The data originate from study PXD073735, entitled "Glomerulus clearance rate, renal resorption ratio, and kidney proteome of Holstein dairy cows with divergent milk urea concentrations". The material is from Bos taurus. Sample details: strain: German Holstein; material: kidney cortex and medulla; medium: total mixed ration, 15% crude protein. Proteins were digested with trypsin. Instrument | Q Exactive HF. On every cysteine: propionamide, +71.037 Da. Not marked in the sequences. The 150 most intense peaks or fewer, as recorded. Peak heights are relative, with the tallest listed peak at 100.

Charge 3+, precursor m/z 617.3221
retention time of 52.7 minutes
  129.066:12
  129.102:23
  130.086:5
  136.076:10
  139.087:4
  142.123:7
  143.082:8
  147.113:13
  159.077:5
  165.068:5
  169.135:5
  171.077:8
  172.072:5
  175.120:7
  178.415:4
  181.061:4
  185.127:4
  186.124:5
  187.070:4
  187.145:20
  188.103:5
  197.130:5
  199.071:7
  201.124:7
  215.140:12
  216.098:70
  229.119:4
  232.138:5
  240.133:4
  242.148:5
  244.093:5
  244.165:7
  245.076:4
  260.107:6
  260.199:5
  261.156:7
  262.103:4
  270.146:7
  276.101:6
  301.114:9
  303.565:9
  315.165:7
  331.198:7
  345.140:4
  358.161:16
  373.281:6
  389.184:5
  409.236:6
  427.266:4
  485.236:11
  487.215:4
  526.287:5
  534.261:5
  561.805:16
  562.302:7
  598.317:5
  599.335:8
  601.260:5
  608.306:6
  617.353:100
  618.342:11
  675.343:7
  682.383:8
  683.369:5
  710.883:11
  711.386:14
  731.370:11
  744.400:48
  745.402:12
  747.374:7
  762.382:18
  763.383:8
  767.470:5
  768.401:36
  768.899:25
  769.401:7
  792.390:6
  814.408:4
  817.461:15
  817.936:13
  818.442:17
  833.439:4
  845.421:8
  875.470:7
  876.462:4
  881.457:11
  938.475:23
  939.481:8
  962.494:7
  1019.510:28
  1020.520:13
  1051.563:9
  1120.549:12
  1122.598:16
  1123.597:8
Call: TNVN(deam)GGAIALGHPLAGSGSR (98%)
PTMs: deamidation on N4 | Chemical formula: C77H128N26O27 | Error: +0.1 ppm | Explained intensity: 40% | Backbone bonds with an ion: 11 of 19 | From protein: 3-ketoacyl-CoA thiolase, mitochondrial (ACAA2, Q3T0R7) | Position in protein: 341-360 | Species: Bos taurus | Precursor neutral mass: 1848.944 Da
Peak annotations:
175.12	y1
188.10	a2
199.07	b2-NH3
216.10	b2
301.11	int. N(deam)GGA
315.17	b3
487.22	b5
526.29	y11²⁺
534.26	y6
561.81	y12²⁺
562.30	y12²⁺ isotope
682.38	y15²⁺
710.88	y16²⁺
711.39	y16²⁺ isotope
744.40	y8
745.40	y8 isotope
768.40	y17²⁺
768.90	y17²⁺ isotope
769.40	y17²⁺ 2nd isotope
817.94	y18²⁺
818.44	y18²⁺ isotope
881.46	y9
938.48	y10
939.48	y10 isotope
1051.56	y11
1122.60	y12
1123.60	y12 isotope